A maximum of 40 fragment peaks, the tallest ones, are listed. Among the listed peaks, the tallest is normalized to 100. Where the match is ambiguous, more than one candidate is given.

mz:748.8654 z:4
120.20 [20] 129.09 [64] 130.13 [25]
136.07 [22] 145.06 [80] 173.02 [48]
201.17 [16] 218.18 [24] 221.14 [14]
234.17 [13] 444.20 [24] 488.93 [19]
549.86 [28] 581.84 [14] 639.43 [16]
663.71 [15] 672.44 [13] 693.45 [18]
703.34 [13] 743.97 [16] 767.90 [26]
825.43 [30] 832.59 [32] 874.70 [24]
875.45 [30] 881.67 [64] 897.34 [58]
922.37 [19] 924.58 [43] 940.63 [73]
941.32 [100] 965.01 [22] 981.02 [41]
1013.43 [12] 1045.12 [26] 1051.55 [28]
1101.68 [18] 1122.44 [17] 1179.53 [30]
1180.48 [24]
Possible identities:
1. TAMDDAWLKLVVDQEDADGRFATPEAK [99%]
Mods: none; Calculated monoisotopic mass: 2991.4284 Da; Precursor error: +1.4 ppm; Backbone bonds with an ion: 14 of 26; Order not shown by the fragments: T1-A2, D4-W7, Q14-E15, A17-D18, G19-T23, P24-E25, A26-K27
Fragment assignments: 145.06 = a2; 129.09 = y1-H2O; 897.34 = y24(3+); 173.02 = b2; 924.58 = y17(2+); 981.02 = y18(2+); 825.43 = y15(2+); 1045.12 = y19(2+); 767.90 = y14(2+); 444.20 = y4; 874.70 = y16(2+); 218.18 = y2; 120.20 = imm. F; 488.93 = y9(2+); 1101.68 = y20(2+); 639.43 = y12(2+); 581.84 = y11(2+); 672.44 = b12(2+)

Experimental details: Digestion protease: trypsin. Tandem mass spectra were obtained on Orbitrap Fusion by means of HCD fragmentation. Fragment masses are of low resolution, good to about 0.5 m/z.